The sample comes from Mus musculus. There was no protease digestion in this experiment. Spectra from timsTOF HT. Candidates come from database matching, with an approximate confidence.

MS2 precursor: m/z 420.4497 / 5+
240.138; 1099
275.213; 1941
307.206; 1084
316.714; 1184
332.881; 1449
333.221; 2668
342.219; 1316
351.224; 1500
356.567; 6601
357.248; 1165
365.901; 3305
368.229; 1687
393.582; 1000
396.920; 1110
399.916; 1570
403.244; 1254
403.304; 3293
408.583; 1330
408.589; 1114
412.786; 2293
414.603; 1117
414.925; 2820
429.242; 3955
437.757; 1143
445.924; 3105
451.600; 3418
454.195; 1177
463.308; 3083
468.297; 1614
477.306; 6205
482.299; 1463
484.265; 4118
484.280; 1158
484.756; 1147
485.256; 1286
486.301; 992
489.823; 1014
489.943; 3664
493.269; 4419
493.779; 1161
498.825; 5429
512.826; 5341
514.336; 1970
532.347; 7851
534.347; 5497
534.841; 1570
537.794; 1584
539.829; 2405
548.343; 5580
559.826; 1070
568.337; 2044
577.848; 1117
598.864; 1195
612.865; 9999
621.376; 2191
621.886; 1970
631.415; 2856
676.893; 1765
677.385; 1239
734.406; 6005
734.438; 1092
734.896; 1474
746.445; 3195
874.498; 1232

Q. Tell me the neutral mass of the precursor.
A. With 1.00728 as the proton mass, (m/z − 1.00728) × 5 = 2097.212 Da.

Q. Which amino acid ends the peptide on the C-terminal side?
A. Lysine [K].

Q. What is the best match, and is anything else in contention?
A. IRAKRAKEAAEQDVEKKK - 0.99

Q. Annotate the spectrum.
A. {"275.21": "y2", "307.21": "y5-H2O++", "342.22": "b9+++", "365.90": "b10+++", "403.30": "y3", "412.79": "b7++", "429.24": "y7-NH3++", "437.76": "y7++", "451.60": "b12+++", "468.30": "b8-H2O++", "477.31": "b8++", "489.94": "b13+++", "493.27": "y8-H2O++", "512.83": "b9++", "514.34": "y4-H2O", "532.35": "y4", "537.79": "y9++", "539.83": "b10-NH3++", "548.34": "b10++", "612.87": "b11++", "631.42": "y5", "676.89": "b12++", "734.41": "b13++", "746.45": "y6", "874.50": "y7"}

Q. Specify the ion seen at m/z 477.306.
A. It is b8++ at m/z 477.306: the first 8 residues (IRAKRAKE), charge 2+.

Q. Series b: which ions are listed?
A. b7, b8, b9, b10, b11, b12 and b13.

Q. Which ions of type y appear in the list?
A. y2, y3, y4, y5, y6, y7 and y9.